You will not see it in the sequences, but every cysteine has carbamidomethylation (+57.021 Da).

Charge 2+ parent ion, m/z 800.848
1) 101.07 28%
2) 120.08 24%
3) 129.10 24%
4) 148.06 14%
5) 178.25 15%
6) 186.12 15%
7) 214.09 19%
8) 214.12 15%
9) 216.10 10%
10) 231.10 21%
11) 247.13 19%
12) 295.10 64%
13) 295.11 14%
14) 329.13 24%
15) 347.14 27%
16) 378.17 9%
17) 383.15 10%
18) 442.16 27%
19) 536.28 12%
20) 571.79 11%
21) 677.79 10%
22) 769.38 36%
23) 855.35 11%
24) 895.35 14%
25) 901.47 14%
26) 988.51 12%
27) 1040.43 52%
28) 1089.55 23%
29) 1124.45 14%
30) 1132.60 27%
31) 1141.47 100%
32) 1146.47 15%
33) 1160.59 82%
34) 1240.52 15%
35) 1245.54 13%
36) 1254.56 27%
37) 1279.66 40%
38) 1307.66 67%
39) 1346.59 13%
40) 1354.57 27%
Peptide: MSQLTGQNSGDVNVE with a sodium ion in place of a proton (+21.982 Da); the site is not settled 0.90
Taxon: Homo sapiens; Neutral mass: 1599.681 Da
Fragment assignments:
1) 101.07 28% <Q immonium>
2) 120.08 24% <unassigned>
3) 129.10 24% <unassigned>
4) 148.06 14% <y1>
5) 178.25 15% <unassigned>
6) 186.12 15% <unassigned>
7) 214.09 19% <unassigned>
8) 214.12 15% <unassigned>
9) 216.10 10% <unassigned>
10) 231.10 21% <unassigned>
11) 247.13 19% <y2>
12) 295.10 64% <unassigned>
13) 295.11 14% <unassigned>
14) 329.13 24% <b3-18>
15) 347.14 27% <b3>
16) 378.17 9% <unassigned>
17) 383.15 10% <unassigned>
18) 442.16 27% <unassigned>
19) 536.28 12% <unassigned>
20) 571.79 11% <unassigned>
21) 677.79 10% <unassigned>
22) 769.38 36% <unassigned>
23) 855.35 11% <y8>
24) 895.35 14% <unassigned>
25) 901.47 14% <unassigned>
26) 988.51 12% <unassigned>
27) 1040.43 52% <y10>
28) 1089.55 23% <unassigned>
29) 1124.45 14% <unassigned>
30) 1132.60 27% <unassigned>
31) 1141.47 100% <unassigned>
32) 1146.47 15% <unassigned>
33) 1160.59 82% <unassigned>
34) 1240.52 15% <b12>
35) 1245.54 13% <unassigned>
36) 1254.56 27% <y12>
37) 1279.66 40% <unassigned>
38) 1307.66 67% <unassigned>
39) 1346.59 13% <unassigned>
40) 1354.57 27% <b13>

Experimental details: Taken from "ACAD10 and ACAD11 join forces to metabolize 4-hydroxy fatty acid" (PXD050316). Organism(s): Homo sapiens. Experimental condition: material: cell lysate affinity pull-down; extract: anti-HA pull-down. Proteolytic enzyme: Glu-C. Precursors were fragmented using HCD; instrument: Orbitrap Fusion Lumos.